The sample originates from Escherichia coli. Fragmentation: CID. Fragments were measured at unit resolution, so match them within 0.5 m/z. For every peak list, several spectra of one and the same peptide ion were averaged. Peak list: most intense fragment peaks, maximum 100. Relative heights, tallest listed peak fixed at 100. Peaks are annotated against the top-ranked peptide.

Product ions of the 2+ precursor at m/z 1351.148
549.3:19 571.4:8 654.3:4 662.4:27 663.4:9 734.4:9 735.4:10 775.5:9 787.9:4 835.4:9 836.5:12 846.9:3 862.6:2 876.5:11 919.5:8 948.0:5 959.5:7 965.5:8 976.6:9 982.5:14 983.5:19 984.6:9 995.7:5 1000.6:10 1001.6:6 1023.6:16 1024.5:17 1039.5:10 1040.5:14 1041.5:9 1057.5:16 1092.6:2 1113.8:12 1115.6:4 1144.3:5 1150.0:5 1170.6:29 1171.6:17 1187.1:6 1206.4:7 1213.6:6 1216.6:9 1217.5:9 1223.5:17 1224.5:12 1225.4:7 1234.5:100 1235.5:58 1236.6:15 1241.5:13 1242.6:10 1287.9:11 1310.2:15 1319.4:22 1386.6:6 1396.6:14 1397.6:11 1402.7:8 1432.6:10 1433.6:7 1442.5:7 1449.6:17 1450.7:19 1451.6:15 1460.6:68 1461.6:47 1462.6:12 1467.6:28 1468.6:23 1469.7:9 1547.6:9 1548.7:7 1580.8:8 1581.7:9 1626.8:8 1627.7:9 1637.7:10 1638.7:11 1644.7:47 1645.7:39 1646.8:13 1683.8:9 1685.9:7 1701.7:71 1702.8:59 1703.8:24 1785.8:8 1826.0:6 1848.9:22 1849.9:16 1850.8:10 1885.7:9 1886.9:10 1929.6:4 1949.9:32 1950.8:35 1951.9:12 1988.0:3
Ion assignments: 549.3 y4, 662.4 y5, 775.5 y6, 876.5 y7, 1234.5 y10, 1460.6 y12, 1644.7 y14, 1701.7 y15, 1848.9 y16, 1949.9 y17, 1057.5 b9, 1241.5 b11, 1467.6 b13, 1216.6 y10-H2O, 1442.5 y12-H2O, 1626.8 y14-H2O, 1627.7 y14-NH3, 734.4 b6-H2O, 735.4 b6-NH3, 835.4 b7-H2O, 983.5 b8-NH3, 1039.5 b9-H2O, 1040.5 b9-NH3, 1223.5 b11-H2O, 1449.6 b13-H2O, 1213.6 a11, 1547.6 y13 or b14-NH3, 663.4 y5 M+1, 984.6 b8-NH3 M+1, 1041.5 b9-NH3 M+1, 1235.5 y10 M+1, 1242.6 b11 M+1, 1461.6 y12 M+1, 1468.6 b13 M+1, 1645.7 y14 M+1, 1702.8 y15 M+1, 1849.9 y16 M+1, 1950.8 y17 M+1
Putative peptide: FLNTLYTM(ox)GPSPEPNM(ox)TILWSEK [firm, 99%]
Modified residues: oxidation on M8 and oxidation on M16
Elemental formula: C122H185N27O38S2
Calculated monoisotopic mass: 2700.2815 Da
Matched intensity: 61%
Bond coverage: 10 of 22
Taxon: Escherichia coli
Stretches of unproven order: F1-Y6, P10-S11, P12-E13, P14-M16, W20-K23